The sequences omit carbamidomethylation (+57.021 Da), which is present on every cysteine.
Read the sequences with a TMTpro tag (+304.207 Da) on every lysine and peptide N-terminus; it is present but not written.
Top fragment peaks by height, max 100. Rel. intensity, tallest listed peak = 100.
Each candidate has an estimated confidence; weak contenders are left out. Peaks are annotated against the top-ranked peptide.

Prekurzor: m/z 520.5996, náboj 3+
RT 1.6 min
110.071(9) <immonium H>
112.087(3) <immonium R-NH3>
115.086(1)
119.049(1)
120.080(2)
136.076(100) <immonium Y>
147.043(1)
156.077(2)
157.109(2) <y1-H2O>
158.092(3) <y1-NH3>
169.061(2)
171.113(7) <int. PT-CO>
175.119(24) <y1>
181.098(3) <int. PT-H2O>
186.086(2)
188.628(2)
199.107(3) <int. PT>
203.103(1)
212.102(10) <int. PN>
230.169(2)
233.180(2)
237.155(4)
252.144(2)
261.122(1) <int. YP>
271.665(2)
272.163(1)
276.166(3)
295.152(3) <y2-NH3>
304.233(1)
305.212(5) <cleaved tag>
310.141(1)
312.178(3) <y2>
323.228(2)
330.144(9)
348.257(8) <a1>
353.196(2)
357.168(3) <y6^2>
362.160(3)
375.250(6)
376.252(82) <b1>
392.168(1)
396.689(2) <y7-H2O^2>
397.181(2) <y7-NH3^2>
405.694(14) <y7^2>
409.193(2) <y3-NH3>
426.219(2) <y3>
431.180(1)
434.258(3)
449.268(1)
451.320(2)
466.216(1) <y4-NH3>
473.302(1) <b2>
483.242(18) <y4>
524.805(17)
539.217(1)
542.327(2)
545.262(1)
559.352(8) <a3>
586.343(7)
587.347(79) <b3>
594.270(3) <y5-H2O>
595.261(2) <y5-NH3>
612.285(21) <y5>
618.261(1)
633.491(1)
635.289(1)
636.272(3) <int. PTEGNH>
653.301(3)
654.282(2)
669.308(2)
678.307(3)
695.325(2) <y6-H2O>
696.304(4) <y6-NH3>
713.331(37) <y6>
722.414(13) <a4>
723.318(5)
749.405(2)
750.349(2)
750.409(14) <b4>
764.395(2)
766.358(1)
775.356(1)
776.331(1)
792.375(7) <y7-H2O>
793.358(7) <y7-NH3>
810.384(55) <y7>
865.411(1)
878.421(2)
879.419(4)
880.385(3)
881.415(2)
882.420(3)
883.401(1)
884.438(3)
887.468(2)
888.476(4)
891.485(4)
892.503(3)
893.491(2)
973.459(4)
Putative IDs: {"APNYPTEGNHR": "near certain, 99%"}
Molecular formula: C61[13C]7H103N19[15N]2O21
Calculated mass: 1558.7813 Da
Precursor mass error: -2.8 ppm
Bonds covered: 10 of 10
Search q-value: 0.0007
Protein match: NIF3-like protein 1 (NIF3L1, Q9GZT8)
Position in protein: 158-168
Protein's organism: Homo sapiens
Neutral mass: 1558.777 Da

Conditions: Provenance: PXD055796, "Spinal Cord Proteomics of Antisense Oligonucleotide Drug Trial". The analysed material came from Homo sapiens. Experimental condition: run type: fraction series; material: spinal cord tissue; extract: high-pH reversed-phase peptide fraction; fraction: 54. Protease: trypsin. Fragmentation was carried out by HCD, with Orbitrap Astral as the instrument.